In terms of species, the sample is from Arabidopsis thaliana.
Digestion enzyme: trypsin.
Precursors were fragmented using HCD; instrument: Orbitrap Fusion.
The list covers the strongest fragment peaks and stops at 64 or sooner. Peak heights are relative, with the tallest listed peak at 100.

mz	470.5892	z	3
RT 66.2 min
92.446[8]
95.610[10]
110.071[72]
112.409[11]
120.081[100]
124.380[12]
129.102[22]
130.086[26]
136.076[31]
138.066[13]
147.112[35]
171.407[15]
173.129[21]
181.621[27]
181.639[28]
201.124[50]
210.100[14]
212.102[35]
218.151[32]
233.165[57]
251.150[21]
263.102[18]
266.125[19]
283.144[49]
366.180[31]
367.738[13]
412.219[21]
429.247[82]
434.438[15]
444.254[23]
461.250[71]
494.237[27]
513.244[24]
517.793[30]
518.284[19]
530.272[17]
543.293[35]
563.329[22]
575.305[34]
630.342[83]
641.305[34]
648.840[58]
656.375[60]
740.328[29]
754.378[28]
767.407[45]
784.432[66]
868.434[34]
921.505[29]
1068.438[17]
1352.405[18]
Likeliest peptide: IFDLHQINPNAK
Est. probability: 99%
Mods: none
Chemical formula: C64H100N18O18
Monoisotopic mass: 1408.7463 Da
Backbone bonds with an ion: 10 of 11
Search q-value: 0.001
Termini: one end was not made by the enzyme
Marked peaks: [(110.07, "immonium H"), (120.08, "immonium F"), (129.10, "y1-18"), (130.09, "y1-17"), (147.11, "y1"), (201.12, "y2-17"), (212.10, "int(NP)"), (218.15, "y2"), (233.17, "a2"), (251.15, "int(LH)"), (263.10, "int(FD)"), (266.13, "int(HQ)"), (366.18, "int(DLH)"), (412.22, "y4-17"), (429.25, "y4"), (461.25, "y8^2"), (494.24, "int(DLHQ)"), (513.24, "int(FDLH)"), (517.79, "y9^2"), (543.29, "y5"), (575.31, "y10^2"), (648.84, "y11^2"), (656.38, "y6"), (767.41, "y7-17"), (784.43, "y7")]